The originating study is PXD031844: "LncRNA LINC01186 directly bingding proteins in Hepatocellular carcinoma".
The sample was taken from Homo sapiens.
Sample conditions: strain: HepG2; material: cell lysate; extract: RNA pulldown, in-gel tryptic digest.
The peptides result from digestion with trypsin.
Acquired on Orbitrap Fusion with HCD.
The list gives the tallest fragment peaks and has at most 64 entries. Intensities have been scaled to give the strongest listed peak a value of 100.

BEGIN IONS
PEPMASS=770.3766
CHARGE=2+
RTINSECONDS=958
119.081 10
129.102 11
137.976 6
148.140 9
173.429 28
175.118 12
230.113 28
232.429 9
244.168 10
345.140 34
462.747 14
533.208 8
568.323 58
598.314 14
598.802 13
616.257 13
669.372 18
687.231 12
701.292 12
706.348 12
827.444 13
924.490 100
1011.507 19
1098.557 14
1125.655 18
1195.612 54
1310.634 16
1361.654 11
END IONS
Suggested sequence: TQDPSSPGTTPPQAR
Probability: 0.99
Modified residues: none
Calculated mass: 1538.7325 Da
Precursor mass error: +4.0 ppm
Source protein: Chromatin assembly factor 1 subunit B (CHAF1B, Q13112)
Annotated peaks: 175.118 y1 | 230.113 b2 | 345.140 b3 | 462.747 y9++ | 568.323 y5 | 598.314 y12++ | 616.257 b6 | 669.372 y6 | 827.444 y8 | 924.490 y9 | 1011.507 y10 | 1098.557 y11 | 1195.612 y12 | 1310.634 y13